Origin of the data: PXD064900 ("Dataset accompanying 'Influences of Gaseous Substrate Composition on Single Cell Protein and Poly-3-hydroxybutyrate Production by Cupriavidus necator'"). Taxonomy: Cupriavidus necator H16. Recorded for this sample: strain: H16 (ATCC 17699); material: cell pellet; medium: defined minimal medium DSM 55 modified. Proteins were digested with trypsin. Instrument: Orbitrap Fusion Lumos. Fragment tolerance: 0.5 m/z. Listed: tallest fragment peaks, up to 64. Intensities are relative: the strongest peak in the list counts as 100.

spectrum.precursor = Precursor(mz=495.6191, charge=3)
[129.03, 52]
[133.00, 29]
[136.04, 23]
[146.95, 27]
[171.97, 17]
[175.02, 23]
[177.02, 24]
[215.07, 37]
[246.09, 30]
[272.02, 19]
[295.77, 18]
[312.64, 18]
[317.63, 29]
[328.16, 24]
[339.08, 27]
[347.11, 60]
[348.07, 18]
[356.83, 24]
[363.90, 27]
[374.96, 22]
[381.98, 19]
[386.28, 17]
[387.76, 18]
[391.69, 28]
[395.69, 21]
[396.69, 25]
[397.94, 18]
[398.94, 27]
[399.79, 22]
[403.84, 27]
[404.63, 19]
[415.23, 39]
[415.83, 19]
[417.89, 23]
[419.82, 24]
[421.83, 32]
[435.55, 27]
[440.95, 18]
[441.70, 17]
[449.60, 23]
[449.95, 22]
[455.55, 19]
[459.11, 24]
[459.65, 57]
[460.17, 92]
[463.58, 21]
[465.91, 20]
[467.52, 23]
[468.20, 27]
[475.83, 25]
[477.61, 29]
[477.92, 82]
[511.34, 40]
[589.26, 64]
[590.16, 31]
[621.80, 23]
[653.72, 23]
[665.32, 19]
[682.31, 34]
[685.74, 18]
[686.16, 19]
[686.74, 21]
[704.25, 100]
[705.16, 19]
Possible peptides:
* KILGVGNVDEITAR 0.99
Modified residues: none | Calculated monoisotopic mass: 1483.8358 Da | Species: Cupriavidus necator | Precursor neutral mass: 1483.835 Da
Assignments:
mz,ion
175.02,y1
246.09,y2
347.11,y3
460.17,y4
589.26,y5
704.25,y6
459.65,y8++
511.34,b5
682.31,b7
590.16,y5 M+1
705.16,y6 M+1